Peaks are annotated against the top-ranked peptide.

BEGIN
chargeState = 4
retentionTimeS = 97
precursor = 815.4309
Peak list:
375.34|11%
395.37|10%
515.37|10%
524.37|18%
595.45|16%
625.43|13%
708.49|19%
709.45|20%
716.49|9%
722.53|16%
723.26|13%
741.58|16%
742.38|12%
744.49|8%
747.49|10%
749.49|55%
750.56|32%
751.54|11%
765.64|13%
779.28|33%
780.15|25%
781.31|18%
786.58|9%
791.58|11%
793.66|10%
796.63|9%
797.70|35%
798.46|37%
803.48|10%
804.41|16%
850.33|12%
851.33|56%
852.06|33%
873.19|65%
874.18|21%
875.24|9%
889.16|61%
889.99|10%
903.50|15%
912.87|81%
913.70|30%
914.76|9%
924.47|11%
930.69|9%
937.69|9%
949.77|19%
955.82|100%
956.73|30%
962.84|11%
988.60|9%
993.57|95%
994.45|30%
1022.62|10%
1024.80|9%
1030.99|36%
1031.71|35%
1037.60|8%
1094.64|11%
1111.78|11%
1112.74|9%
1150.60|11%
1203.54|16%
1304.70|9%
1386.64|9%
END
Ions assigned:
- y5, 515.37
- y7, 749.49
- y7^2+, 375.34
- y9, 1022.62
- y16^2+, 873.19
- y20^2+, 1111.78
- y20^3+, 741.58
- y21^3+, 779.28
- y23^3+, 851.33
- y24^3+, 889.16
- y25^3+, 912.87
- y27^3+, 993.57
- y28^3+, 1030.99
- b4, 395.37
- b5, 524.37
- b6, 595.45
- b7, 708.49
- b9, 924.47
- b10, 1037.60
- b11, 1094.64
- b13, 1386.64
- b16^2+, 850.33
- b8-18, 791.58
- b15-18^2+, 797.70
- y7 iso1, 750.56
Peptide candidates:
- APILEALTDLGYEKPSPIQAEC(+57.02)IPHLLGGR [99%]
Modified residues: carbamidomethylation on C22 | Error: -5.3 ppm | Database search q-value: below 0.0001 | Neutral mass: 3257.694 Da

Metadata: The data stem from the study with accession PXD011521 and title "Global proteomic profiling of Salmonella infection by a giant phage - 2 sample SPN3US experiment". enzyme=trypsin. Run on LTQ Orbitrap Velos. Fragment tolerance: 0.5 m/z.